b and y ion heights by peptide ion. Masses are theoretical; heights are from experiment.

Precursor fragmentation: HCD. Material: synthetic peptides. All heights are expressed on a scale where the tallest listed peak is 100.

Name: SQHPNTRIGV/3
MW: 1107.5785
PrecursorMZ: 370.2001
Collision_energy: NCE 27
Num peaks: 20
118.086 9 y1
175.108 10 y2
177.082 2 b3++
216.098 5 b2
273.174 1 y5++
282.630 1 b5++
288.192 3 y3
353.157 21 b3
378.722 63 y7++
411.204 10 b7++
444.293 10 y4
447.251 27 y8++
450.210 1 b4
467.746 2 b8++
496.257 14 b9++
511.281 6 y9++
545.341 31 y5
564.253 1 b5
659.383 39 y6
756.436 100 y7

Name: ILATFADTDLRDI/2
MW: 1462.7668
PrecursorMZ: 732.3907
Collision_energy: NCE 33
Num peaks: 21
132.102 1 y1
227.175 100 b2
247.129 1 y2
298.213 28 b3
399.260 8 b4
403.230 15 y3
516.314 66 y4
533.264 2 y9++
546.329 2 b5
619.307 4 y11++
631.341 9 y5
666.843 3 b12++
732.389 42 y6
732.393 42 b7
847.416 51 y7
918.453 82 y8
1065.521 66 y9
1166.569 58 y10
1237.606 87 y11
1332.679 1 b12
1350.690 11 y12

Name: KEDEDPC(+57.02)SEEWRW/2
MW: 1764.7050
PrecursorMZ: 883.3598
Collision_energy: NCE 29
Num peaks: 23
205.097 2 y1
258.145 7 b2
361.198 8 y2
373.172 16 b3
502.214 9 b4
547.278 20 y3
575.243 5 y8++
617.241 78 b5
632.756 1 y9++
676.320 9 y4
714.294 1 b6
781.315 11 b12++
805.363 4 y5
892.395 9 y6
961.357 1 b8
1052.425 5 y7
1090.399 3 b9
1149.478 100 y8
1219.442 5 b10
1264.505 8 y9
1393.548 3 y10
1405.521 1 b11
1508.575 1 y11

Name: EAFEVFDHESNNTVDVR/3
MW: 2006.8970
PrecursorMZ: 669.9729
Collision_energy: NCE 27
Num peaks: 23
175.119 5 y1
201.087 30 b2
274.187 74 y2
348.155 8 b3
389.214 19 y3
477.198 5 b4
488.283 26 y4
576.266 2 b5
585.779 17 y10++
589.330 16 y5
643.292 20 y11++
703.373 12 y6
710.294 2 b12++
716.826 100 y12++
760.818 2 b13++
766.360 86 y13++
817.416 7 y7
830.882 51 y14++
904.416 67 y15++
939.935 6 y16++
1033.491 8 y9
1170.550 3 y10
1285.577 1 y11